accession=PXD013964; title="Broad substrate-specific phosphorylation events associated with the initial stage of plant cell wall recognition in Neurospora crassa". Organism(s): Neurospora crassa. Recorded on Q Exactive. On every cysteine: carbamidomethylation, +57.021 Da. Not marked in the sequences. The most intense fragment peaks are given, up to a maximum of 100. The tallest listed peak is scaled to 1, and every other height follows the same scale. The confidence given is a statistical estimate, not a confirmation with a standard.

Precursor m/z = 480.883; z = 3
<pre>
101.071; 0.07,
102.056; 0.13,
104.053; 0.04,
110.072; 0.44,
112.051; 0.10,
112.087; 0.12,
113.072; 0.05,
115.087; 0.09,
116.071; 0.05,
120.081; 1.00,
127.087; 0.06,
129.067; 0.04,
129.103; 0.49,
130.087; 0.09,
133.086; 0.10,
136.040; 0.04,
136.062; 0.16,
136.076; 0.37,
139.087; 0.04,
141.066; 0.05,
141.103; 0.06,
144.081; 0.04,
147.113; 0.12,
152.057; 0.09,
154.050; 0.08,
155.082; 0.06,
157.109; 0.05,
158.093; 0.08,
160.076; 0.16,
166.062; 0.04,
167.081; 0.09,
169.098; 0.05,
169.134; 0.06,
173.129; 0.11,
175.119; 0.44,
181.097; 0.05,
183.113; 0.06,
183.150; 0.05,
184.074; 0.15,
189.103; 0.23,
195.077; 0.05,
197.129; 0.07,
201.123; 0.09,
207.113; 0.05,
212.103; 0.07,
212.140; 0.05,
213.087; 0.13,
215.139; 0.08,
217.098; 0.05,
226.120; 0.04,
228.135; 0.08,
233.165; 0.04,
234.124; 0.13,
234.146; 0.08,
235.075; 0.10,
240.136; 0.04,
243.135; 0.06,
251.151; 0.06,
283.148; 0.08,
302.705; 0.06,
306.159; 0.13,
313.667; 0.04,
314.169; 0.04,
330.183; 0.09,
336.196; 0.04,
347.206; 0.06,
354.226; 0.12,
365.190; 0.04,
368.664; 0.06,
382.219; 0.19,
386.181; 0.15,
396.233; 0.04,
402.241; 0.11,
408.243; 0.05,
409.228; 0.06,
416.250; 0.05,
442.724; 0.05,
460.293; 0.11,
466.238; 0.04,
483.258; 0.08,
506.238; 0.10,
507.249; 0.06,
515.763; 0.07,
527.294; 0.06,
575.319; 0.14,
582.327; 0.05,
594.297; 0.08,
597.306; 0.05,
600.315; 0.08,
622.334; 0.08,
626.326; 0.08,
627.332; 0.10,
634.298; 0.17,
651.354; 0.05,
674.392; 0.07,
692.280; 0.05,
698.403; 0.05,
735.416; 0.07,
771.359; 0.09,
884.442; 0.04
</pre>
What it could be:
  S[Phospho]FIELHQAEMR - very strong
Calculated mass: 1439.6269 Da
Matched intensity: 33%
Precursor neutral mass: 1439.627 Da
Ion assignments: 175.12 y1, 306.16 y2, 506.24 y4, 634.30 y5, 771.36 y6, 386.18 y6²⁺, 884.44 y7, 442.72 y7²⁺, 507.25 y8²⁺, 157.11 y1-H2O, 158.09 y1-NH3, 217.10 b2-H3PO4, 330.18 b3-H3PO4, 101.07 immonium Q, 102.06 immonium E, 104.05 immonium M, 110.07 immonium H, 112.09 immonium R-NH3, 120.08 immonium F